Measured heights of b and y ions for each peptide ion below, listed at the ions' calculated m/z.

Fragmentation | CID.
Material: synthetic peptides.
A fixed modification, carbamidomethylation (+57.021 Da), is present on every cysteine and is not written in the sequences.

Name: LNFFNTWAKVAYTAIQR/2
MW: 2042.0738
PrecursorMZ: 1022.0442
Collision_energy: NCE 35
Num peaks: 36
303.178 20 y2
375.203 40 b3
416.262 40 y3
487.299 61 y4
588.346 141 y5
611.324 20 b10^2
636.314 40 b5
646.843 20 b11^2
704.391 50 y12^2
728.375 20 b12^2
737.362 40 b6
751.410 373 y6
761.412 131 y13^2
778.898 30 b13^2
814.417 20 b14^2
822.447 656 y7
834.946 192 y14^2
908.481 343 y15^2
921.515 596 y8
923.441 81 b7
965.502 999 y16^2
994.478 182 b8
1049.610 454 y9
1120.647 555 y10
1122.573 30 b9
1221.641 232 b10
1292.679 91 b11
1306.727 353 y11
1407.774 182 y12
1455.742 30 b12
1521.817 131 y13
1556.790 20 b13
1627.827 30 b14
1668.886 30 y14
1740.911 20 b15
1868.969 50 b16

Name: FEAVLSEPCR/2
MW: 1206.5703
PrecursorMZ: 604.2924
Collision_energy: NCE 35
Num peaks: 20
175.119 10 y1
277.118 260 b2
335.150 10 y2
348.155 350 b3
381.184 20 y6^2
432.202 649 y3
447.224 350 b4
466.237 60 y8^2
530.758 40 y9^2
560.308 440 b5
561.245 430 y4
647.340 110 b6
648.277 999 y5
761.361 939 y6
776.383 250 b7
860.429 190 y7
873.435 10 b8
931.467 310 y8
1033.466 20 b9
1060.509 30 y9

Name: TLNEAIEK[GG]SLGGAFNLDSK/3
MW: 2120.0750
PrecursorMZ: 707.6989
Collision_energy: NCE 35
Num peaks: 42
215.139 50 b2
234.145 50 y2
329.182 30 b3
349.172 50 y3
397.706 20 y7^2
426.217 20 y8^2
454.727 40 y9^2
458.225 70 b4
462.256 50 y4
507.267 20 b8^2
511.269 150 y10^2
529.262 100 b5
550.783 50 b9^2
554.785 170 y11^2
576.299 170 y5
607.325 210 b10^2
635.836 90 b11^2
642.346 260 b6
664.346 60 b12^2
675.854 180 y12^2
699.865 20 b13^2
723.367 320 y6
740.376 120 y13^2
771.388 90 b7
773.399 60 b14^2
794.404 100 y7
796.918 170 y14^2
830.420 40 b15^2
832.436 460 y15^2
851.426 360 y8
886.963 70 b16^2
896.957 130 y16^2
908.447 999 y9
944.476 120 b17^2
953.979 979 y17^2
987.992 40 b18^2
1013.526 50 b8
1021.531 50 y10
1100.558 60 b9
1108.563 40 y11
1213.642 30 b10
1270.664 10 b11

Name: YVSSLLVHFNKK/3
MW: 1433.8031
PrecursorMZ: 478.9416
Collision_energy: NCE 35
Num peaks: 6
263.139 180 b2
499.811 10 y8^2
543.327 40 y9^2
586.843 999 y10^2
636.377 100 y11^2
673.378 10 y5

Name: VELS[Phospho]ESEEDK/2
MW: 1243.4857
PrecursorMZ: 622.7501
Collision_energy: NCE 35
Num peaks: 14
229.118 190 b2
262.140 60 y2
342.202 50 b3
391.182 40 y3
508.695 90 y8^2
509.201 40 b4
520.225 60 y4
573.216 999 y9^2
607.257 150 y5
736.300 60 y6
903.298 140 y7
983.361 30 b8
1016.382 260 y8
1098.387 40 b9

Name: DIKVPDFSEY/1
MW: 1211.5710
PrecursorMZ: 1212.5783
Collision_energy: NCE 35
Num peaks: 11
456.282 100 b4
545.224 20 y4
553.334 10 b5
668.361 50 b6
757.304 999 y6
815.430 60 b7
856.372 240 y7
902.462 40 b8
984.467 190 y8
1031.504 100 b9
1097.551 450 y9

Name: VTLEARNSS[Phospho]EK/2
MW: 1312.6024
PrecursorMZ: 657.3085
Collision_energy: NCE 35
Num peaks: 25
201.123 60 b2
276.155 260 y2
314.207 20 b3
322.618 40 y5^2
335.698 20 b6^2
392.719 30 b7^2
400.669 10 y6^2
436.235 40 b8^2
443.154 240 y3
500.708 50 y8^2
514.287 110 b5
530.186 70 y4
557.250 599 y9^2
584.256 460 b10^2
607.774 999 y10^2
644.229 100 y5
670.388 240 b6
784.431 360 b7
800.330 100 y6
871.463 529 b8
1000.410 60 y8
1038.462 40 b9
1113.494 80 y9
1167.504 260 b10
1214.541 10 y10

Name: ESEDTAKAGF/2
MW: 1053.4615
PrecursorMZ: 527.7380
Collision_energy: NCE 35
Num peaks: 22
166.086 329 y1
217.082 68 b2
223.108 287 y2
247.142 41 y5^2
294.145 329 y3
346.124 55 b3
381.169 41 b7^2
416.688 14 b8^2
419.701 82 y8^2
422.240 876 y4
445.199 246 b9^2
461.151 96 b4
463.217 82 y9^2
493.277 999 y5
562.199 68 b5
594.325 356 y6
633.236 110 b6
709.352 329 y7
761.331 96 b7
832.368 68 b8
838.394 137 y8
889.390 110 b9

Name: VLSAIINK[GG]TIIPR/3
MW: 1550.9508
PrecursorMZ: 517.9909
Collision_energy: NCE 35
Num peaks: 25
175.119 20 y1
213.160 90 b2
249.674 30 y4^2
272.172 70 y2
300.192 20 b3
371.229 20 b4
385.256 140 y3
421.266 20 y6^2
477.293 10 b8^2
478.288 90 y7^2
484.313 40 b5
498.340 100 y4
527.816 20 b9^2
534.830 80 y8^2
584.358 30 b10^2
591.372 70 y9^2
597.397 30 b6
599.388 50 y5
626.890 50 y10^2
640.900 10 b11^2
670.406 999 y11^2
711.440 10 b7
726.948 30 y12^2
955.568 10 y7
1068.652 20 y8

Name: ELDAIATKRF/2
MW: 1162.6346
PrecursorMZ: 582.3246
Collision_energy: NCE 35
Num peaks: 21
243.134 20 b2
311.687 50 y5^2
322.187 150 y2
358.161 70 b3
368.229 60 y6^2
403.748 320 y7^2
429.198 190 b4
450.282 120 y3
461.261 380 y8^2
499.785 420 b9^2
517.803 240 y9^2
542.282 110 b5
551.330 340 y4
613.319 30 b6
622.367 999 y5
714.367 20 b7
735.451 300 y6
806.488 230 y7
842.462 10 b8
921.515 200 y8
998.563 10 b9

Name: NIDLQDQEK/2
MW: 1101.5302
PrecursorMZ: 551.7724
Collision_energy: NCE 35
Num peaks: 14
228.134 170 b2
276.155 20 y2
343.161 80 b3
404.214 20 y3
456.245 60 b4
494.751 70 y8^2
519.241 120 y4
584.304 40 b5
647.299 120 y5
699.331 30 b6
760.384 110 y6
827.389 20 b7
875.411 999 y7
956.432 30 b8